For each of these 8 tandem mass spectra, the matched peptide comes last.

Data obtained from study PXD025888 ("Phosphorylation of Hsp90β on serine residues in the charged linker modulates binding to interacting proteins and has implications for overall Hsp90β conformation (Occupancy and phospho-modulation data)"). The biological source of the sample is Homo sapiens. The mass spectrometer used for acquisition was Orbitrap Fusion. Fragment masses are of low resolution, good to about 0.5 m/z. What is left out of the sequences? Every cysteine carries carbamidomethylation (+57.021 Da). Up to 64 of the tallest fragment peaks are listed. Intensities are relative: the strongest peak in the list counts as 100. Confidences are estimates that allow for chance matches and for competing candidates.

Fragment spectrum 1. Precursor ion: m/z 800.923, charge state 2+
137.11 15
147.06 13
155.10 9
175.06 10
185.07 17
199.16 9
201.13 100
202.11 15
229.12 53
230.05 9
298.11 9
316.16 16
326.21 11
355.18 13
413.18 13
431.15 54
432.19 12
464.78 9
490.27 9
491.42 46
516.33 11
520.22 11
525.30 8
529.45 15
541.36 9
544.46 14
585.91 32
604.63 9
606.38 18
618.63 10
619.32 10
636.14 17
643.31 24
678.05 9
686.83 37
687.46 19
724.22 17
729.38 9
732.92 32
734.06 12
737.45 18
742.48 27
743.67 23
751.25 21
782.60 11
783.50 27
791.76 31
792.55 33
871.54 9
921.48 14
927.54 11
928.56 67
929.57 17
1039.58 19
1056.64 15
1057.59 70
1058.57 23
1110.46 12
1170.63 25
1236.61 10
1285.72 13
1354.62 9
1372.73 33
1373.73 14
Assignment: DISDIEGEK(+8.01)DGIR(+10.01)K(+8.01) (99%)
Protein: Hexokinase-2 (HK2, P52789)
Location: 338-351
Neutral mass: 1599.831 Da
Assignments: 137.11 (y1-H2O), 155.10 (y1), 201.13 (a2), 229.12 (b2), 298.11 (b3-H2O), 316.16 (b3), 413.18 (b4-H2O), 431.15 (b4), 432.19 (b4 iso1), 464.78 (y8++), 491.42 (y4), 516.33 (a5), 529.45 (y9++), 585.91 (y10++), 606.38 (y5), 643.31 (y11++), 686.83 (y12++), 742.48 (y6), 791.76 (parent-H2O++), 871.54 (y7), 928.56 (y8), 929.57 (y8 iso1), 1039.58 (y9-H2O), 1057.59 (y9), 1058.57 (y9 iso1), 1110.46 (b10), 1170.63 (y10), 1285.72 (y11), 1372.73 (y12), 1373.73 (y12 iso1)

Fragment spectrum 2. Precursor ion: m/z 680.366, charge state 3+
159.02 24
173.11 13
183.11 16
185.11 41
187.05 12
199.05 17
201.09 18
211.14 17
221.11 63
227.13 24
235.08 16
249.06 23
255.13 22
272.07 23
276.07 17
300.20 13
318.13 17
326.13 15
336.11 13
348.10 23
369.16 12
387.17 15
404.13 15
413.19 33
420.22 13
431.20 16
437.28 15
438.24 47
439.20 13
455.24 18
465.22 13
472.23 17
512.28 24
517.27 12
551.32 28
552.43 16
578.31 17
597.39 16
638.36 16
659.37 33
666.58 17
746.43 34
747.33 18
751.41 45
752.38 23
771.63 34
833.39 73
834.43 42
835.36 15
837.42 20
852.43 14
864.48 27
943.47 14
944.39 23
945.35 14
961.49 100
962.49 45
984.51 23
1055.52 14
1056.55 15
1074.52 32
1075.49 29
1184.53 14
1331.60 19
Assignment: TFSLFQQLIQSSFVVER(+10.01) (99%)
Protein: Signal transducer and activator of transcription 1-alpha/beta (STAT1, P42224)
Location: 305-321
Neutral mass: 2038.076 Da
Assignments: 185.11 (y1), 221.11 (a2), 249.06 (b2), 318.13 (b3-H2O), 336.11 (b3), 413.19 (y3), 431.20 (b4-H2O), 472.23 (y8-H2O++), 512.28 (y4), 578.31 (b5-H2O), 638.36 (b11-H2O++), 659.37 (y5), 746.43 (y6), 747.33 (y6 iso1), 833.39 (y7), 834.43 (y7 iso1), 852.43 (b7 or y14++), 943.47 (y8-H2O), 961.49 (y8), 962.49 (y8 iso1), 1056.55 (y9-H2O), 1074.52 (y9)

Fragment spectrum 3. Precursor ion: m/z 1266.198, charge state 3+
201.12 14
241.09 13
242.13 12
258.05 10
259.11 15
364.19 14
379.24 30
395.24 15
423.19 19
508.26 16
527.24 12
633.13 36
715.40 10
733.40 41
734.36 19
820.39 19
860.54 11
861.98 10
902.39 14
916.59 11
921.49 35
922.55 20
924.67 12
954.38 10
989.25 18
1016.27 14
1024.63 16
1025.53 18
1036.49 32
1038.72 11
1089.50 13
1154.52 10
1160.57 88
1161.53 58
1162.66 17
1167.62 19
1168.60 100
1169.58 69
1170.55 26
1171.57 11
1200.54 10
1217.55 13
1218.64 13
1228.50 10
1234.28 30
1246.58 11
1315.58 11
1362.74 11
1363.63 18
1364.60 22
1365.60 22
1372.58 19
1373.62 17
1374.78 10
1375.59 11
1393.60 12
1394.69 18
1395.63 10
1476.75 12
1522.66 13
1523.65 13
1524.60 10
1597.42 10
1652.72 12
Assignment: IK(+8.01)EEPVS(+79.97)EEGEEDEEQEAEEEPMDTSPSGLHSK(+8.01) (99%)
Protein: DNA-directed RNA polymerase III subunit RPC5 (POLR3E, Q9NVU0)
Location: 497-529
Neutral mass: 3795.572 Da
Assignments: 242.13 (y2), 379.24 (y3 or b3), 508.26 (b4), 633.13 (y12++), 715.40 (y7-H2O), 733.40 (y7), 734.36 (y7 iso1), 820.39 (y8), 860.54 (b15-H3PO4++), 861.98 (y16++), 902.39 (b8-H3PO4), 921.49 (y9), 922.55 (y9 iso1), 924.67 (b16-H3PO4++), 989.25 (b17-H3PO4++), 1024.63 (b18-H3PO4++), 1036.49 (y10), 1167.62 (y11), 1217.55 (b11-H3PO4), 1246.58 (y12-H2O), 1315.58 (b11), 1375.59 (y13-H2O), 1393.60 (y13), 1522.66 (y14), 1523.65 (y14 iso1)

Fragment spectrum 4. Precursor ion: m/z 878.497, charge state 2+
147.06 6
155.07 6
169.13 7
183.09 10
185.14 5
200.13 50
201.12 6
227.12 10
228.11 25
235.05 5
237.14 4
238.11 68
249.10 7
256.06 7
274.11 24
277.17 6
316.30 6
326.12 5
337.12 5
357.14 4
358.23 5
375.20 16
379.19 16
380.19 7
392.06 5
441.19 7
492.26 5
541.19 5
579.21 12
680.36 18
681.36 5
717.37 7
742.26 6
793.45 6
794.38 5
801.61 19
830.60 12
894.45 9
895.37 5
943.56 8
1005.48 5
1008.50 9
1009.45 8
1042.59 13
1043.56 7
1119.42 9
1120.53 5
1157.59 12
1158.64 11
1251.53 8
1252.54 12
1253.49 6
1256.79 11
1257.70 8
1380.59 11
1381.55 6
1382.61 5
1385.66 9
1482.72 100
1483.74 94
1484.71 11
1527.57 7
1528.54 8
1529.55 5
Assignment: K(+8.01)HPEVDVLINFASLR(+10.01) (99%)
Protein: ATP-citrate synthase (ACLY, P53396)
Location: 562-576
Neutral mass: 1754.979 Da
Assignments: 185.14 (y1), 256.06 (b2-H2O), 274.11 (b2), 579.21 (y10++), 717.37 (y6), 801.61 (y14-H2O++), 830.60 (y7), 943.56 (y8), 1042.59 (y9), 1043.56 (y9 iso1), 1157.59 (y10), 1256.79 (y11), 1257.70 (y11 iso1), 1385.66 (y12), 1482.72 (y13), 1483.74 (y13 iso1)

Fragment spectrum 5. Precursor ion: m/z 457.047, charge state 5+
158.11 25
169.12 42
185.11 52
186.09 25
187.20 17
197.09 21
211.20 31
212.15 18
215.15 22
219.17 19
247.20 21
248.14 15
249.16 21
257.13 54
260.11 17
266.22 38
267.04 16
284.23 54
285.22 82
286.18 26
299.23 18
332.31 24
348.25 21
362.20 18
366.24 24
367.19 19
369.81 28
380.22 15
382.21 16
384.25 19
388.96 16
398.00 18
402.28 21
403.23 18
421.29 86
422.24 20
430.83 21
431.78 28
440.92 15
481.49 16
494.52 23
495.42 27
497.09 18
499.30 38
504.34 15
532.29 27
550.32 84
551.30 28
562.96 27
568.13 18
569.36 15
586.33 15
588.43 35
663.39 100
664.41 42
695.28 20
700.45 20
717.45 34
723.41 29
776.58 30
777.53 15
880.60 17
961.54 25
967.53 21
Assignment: HFVDSHHQK(+8.01)PVNAIIEHVR(+10.01) (99%)
Protein: Staphylococcal nuclease domain-containing protein 1 (SND1, Q7KZF4)
Location: 185-203
Neutral mass: 2280.199 Da
Assignments: 185.11 (y1), 211.20 (y3++), 257.13 (a2), 266.22 (y2-H2O), 284.23 (y2), 285.22 (b2), 332.31 (y5++), 362.20 (b6++), 366.24 (b3-H2O), 384.25 (b3), 388.96 (y6++), 421.29 (y3), 422.24 (y3 iso1), 430.83 (b7++), 481.49 (y8++), 499.30 (b4), 532.29 (y4-H2O), 550.32 (y4), 551.30 (y4 iso1), 562.96 (b9++), 586.33 (b5), 663.39 (y5), 664.41 (y5 iso1), 723.41 (b6), 776.58 (y6), 777.53 (y6 iso1), 961.54 (y8)

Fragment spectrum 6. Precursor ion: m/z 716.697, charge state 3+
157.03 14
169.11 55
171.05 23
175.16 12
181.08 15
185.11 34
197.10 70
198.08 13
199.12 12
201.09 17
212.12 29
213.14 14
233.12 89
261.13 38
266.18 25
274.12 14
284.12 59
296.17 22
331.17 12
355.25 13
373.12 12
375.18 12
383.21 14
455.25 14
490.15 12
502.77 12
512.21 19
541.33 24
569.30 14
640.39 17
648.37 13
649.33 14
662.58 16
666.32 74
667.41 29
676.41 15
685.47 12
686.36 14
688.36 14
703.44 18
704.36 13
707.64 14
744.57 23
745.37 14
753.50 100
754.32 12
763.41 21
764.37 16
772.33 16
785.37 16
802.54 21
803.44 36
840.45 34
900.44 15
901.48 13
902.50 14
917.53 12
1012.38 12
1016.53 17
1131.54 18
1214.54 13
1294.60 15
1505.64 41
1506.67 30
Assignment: FLSPVVPNYDNVHPNYHK(+8.01) (99%)
Protein: Eukaryotic translation initiation factor 3 subunit L (EIF3L, Q9Y262)
Location: 420-437
Neutral mass: 2147.069 Da
Assignments: 233.12 (a2), 261.13 (b2), 274.12 (y2-H2O), 455.25 (y3), 502.77 (y12+++), 569.30 (y4), 649.33 (y5-NH3), 666.32 (y5), 667.41 (y5 iso1), 753.50 (y12++), 785.37 (y6-H2O), 803.44 (y6), 902.50 (y7), 1016.53 (y8), 1131.54 (y9), 1294.60 (y10), 1505.64 (y12), 1506.67 (y12 iso1)

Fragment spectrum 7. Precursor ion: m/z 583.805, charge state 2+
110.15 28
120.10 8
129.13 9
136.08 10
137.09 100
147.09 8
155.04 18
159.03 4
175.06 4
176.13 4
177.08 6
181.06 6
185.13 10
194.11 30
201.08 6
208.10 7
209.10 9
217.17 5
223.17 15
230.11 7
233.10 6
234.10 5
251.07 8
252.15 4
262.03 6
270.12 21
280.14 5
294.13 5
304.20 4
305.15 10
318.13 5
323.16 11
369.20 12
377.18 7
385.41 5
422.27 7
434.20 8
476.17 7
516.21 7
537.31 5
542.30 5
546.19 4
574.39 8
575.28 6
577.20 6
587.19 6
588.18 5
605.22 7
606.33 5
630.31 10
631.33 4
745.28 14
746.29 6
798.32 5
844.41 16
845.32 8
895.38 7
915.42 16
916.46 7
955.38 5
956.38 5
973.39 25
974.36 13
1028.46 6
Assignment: GK(+8.01)EVDNFVDK(+8.01) (99%)
Protein: Coatomer subunit delta (ARCN1, P48444)
Location: 232-241
Neutral mass: 1165.595 Da
Assignments: 120.10 (imm. F), 137.09 (y1-H2O), 155.04 (y1), 177.08 (b2-NH3), 194.11 (b2), 270.12 (y2), 305.15 (b3-H2O), 323.16 (b3), 369.20 (y3), 422.27 (b4), 516.21 (y4), 537.31 (b5), 630.31 (y5), 631.33 (y5 iso1), 745.28 (y6), 746.29 (y6 iso1), 798.32 (b7), 844.41 (y7), 845.32 (y7 iso1), 955.38 (y8-H2O), 956.38 (y8-NH3), 973.39 (y8), 974.36 (y8 iso1)

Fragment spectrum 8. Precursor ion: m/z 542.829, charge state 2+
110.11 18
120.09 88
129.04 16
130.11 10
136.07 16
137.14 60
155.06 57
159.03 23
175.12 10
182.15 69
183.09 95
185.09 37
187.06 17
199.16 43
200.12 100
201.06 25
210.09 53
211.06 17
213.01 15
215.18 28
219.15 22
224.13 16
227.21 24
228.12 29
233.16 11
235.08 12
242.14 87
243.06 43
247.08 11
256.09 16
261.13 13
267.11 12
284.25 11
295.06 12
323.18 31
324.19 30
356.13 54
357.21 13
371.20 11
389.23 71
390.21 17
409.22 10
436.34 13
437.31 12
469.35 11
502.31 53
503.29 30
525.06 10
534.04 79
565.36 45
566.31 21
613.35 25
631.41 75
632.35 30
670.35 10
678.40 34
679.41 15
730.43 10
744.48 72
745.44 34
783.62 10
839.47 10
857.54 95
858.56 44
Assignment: QVLLEIFSK(+8.01) (99%)
Protein: DNA-directed RNA polymerase III subunit RPC5 (POLR3E, Q9NVU0)
Location: 651-659
Neutral mass: 1083.643 Da
Assignments: 120.09 (imm. F), 137.14 (y1-H2O), 155.06 (y1), 200.12 (a2), 210.09 (b2-H2O), 224.13 (y2-H2O), 228.12 (b2), 242.14 (y2), 323.18 (b3-H2O), 371.20 (y3-H2O), 389.23 (y3), 390.21 (y3 iso1), 436.34 (b4-H2O), 502.31 (y4), 534.04 (parent-H2O++), 565.36 (b5-H2O), 613.35 (y5-H2O), 631.41 (y5), 632.35 (y5 iso1), 678.40 (b6-H2O), 744.48 (y6), 745.44 (y6 iso1), 839.47 (y7-H2O), 857.54 (y7), 858.56 (y7 iso1)